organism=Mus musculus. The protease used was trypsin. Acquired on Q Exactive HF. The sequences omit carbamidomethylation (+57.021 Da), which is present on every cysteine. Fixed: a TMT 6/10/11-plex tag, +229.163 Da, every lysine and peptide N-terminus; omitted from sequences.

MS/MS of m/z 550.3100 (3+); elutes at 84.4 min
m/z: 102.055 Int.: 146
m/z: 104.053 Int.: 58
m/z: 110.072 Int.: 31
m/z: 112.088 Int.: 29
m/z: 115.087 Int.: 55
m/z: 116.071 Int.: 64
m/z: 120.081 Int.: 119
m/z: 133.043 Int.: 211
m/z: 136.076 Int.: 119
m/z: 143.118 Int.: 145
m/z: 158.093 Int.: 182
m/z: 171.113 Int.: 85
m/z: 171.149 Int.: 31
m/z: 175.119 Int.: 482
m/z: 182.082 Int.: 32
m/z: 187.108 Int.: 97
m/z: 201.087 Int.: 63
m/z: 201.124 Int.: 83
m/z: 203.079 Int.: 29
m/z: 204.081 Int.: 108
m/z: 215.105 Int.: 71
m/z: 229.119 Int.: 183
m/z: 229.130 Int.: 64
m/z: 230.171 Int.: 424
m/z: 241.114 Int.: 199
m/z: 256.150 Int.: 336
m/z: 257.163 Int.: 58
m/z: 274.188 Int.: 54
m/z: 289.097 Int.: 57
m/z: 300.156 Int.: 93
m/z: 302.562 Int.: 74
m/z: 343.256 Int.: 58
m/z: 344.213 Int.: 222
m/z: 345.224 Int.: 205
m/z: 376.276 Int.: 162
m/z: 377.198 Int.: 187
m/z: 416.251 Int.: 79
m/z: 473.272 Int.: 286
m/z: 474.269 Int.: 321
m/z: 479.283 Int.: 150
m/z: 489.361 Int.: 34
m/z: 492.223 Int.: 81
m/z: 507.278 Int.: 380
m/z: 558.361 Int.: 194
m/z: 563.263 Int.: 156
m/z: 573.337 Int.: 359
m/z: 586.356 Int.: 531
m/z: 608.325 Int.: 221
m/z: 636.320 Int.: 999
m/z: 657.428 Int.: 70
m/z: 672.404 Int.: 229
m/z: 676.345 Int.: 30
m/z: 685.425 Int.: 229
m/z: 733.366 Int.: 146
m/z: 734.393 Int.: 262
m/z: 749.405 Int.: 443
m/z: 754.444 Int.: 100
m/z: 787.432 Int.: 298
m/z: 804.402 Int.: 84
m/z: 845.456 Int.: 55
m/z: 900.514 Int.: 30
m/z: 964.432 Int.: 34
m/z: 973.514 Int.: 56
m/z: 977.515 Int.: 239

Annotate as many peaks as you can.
{"y(1)": 175.119, "y(2)": 274.188, "y(3)": 345.224, "y(4)": 474.269, "y(5)": 573.337, "y(6)": 672.404, "y(7)": 787.432, "y(8)": 900.514, "b(1)": 344.213, "b(2)": 507.278, "b(3)": 636.320, "b(4)": 749.405, "b(6)": 977.515, "y(1)-NH3": 158.093, "y(2)-NH3": 257.163, "b(5)-NH3": 845.456, "a(2)": 479.283, "a(3)": 608.325, "internal AV-CO": 143.118, "internal AV": 171.113, "internal DV-CO": 187.108, "internal EA": 201.087, "internal LD-CO": 201.124, "internal DV": 215.105, "internal LD": 229.119, "internal VEA": 300.156, "E immonium": 102.055, "R-NH3 immonium": 112.088, "Y immonium": 136.076, "whole tag": 230.171}

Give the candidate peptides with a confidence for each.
{"NYELLDVVEAVR": "99%"}

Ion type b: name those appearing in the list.
b1, b2, b3, b4 and b6.

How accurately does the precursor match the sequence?
The calculated m/z comes out at 550.3084, for an error of +2.8 ppm.